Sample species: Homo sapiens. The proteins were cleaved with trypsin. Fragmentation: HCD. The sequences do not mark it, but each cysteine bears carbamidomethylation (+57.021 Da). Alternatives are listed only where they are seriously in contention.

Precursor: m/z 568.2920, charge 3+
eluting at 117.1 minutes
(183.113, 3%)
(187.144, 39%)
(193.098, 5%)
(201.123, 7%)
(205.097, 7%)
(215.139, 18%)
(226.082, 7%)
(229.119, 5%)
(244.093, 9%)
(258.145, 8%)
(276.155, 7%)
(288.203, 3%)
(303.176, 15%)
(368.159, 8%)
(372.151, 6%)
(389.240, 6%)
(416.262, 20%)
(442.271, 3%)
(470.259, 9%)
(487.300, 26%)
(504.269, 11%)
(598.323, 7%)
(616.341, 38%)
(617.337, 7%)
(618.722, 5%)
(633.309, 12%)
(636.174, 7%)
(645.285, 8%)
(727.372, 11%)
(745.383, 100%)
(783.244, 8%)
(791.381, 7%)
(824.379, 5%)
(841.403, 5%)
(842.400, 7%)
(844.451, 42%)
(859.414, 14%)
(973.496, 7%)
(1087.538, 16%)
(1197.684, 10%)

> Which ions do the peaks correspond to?
- y_2, 303.176
- y_3, 416.262
- y_4, 487.300
- y_6, 745.383
- y_7, 844.451
- y_8, 973.496
- b_2, 215.139
- b_8, 859.414
- b_10, 1087.538
- y_6-H2O, 727.372
- b_5-H2O, 470.259
- b_6-H2O, 598.323
- b_8-H2O, 841.403
- b_8-NH3, 842.400
- a_2, 187.144
- internal-LS-H2O, 183.113
- internal-LS, 201.123
- internal-NE-H2O, 226.082
- internal-EV, 229.119
- internal-NE, 244.093
- internal-QNE, 372.151

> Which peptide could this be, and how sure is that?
{"TLSSVQNEVQ(deam)EALQR": "99%"}